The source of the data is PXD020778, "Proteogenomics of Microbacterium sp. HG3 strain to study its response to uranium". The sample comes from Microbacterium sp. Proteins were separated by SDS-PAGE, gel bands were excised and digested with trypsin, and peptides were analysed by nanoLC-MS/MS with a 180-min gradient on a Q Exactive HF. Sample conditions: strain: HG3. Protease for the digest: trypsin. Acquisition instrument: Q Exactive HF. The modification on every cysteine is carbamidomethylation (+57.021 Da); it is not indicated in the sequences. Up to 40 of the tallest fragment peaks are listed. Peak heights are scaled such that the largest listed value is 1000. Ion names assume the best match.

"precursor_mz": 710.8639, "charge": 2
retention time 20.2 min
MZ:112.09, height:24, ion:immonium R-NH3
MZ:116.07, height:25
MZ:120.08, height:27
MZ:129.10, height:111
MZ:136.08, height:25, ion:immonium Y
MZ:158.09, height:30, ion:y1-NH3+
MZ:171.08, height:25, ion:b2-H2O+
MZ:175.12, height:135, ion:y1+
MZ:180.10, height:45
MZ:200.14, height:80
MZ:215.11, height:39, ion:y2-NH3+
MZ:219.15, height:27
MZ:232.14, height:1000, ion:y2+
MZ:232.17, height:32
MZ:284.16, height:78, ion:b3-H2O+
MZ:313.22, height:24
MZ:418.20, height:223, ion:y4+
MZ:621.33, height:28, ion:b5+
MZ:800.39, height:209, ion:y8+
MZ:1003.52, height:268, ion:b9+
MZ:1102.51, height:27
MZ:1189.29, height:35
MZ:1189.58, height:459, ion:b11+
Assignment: STLYRPAVDADGR [good]
Mods: none
Theoretical neutral mass: 1419.7106 Da
Explained intensity: 85%
Bonds covered: 4 of 12
Measured neutral mass: 1419.713 Da
Order not fixed by the main ion series: S1-R5, P6-D9, A10-D11